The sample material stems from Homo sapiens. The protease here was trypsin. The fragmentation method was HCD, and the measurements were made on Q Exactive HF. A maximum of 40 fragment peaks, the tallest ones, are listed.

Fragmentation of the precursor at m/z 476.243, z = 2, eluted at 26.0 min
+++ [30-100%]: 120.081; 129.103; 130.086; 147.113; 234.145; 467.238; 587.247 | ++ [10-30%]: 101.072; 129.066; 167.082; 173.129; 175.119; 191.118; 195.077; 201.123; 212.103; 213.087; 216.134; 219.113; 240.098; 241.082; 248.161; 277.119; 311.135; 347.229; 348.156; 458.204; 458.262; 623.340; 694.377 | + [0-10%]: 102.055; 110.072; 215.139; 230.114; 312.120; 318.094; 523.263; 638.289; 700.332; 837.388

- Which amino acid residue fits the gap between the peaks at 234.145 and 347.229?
  Measured gap 113.084 versus residue mass 113.084: a match to leucine or isoleucine (L/I).

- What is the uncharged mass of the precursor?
  950.471 Da, where the mass equals 2 times (m/z − 1.00728).

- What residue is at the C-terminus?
  The residue is lysine (K).

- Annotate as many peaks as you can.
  {"y1": 147.113, "y2": 234.145, "y3": 347.229, "y5": 623.340, "y6": 694.377, "y1-H2O": 129.103, "y1-NH3": 130.086, "y2-H2O": 216.134, "y4-H2O": 458.262, "b2-H2O": 240.098, "b2-NH3": 241.082, "b3-H2O": 311.135, "b3-NH3": 312.120, "b4-H2O": 458.204, "b5-H2O": 587.247, "b6-H2O": 700.332, "a1": 101.072, "a2": 230.114, "parent-H2O 2+": 467.238, "int IS-CO": 173.129, "int AF-CO": 191.118, "int IS": 201.123, "int AF": 219.113, "int FE": 277.119, "int EAF": 348.156, "imm. E": 102.055, "imm. F": 120.081}

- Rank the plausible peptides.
  QEAFEISK [0.99]

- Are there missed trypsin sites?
  Missed cleavages: none.

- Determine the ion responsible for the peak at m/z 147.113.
  The ion observed at m/z 147.113 is y1. It represents the last residue (K), charge 1+.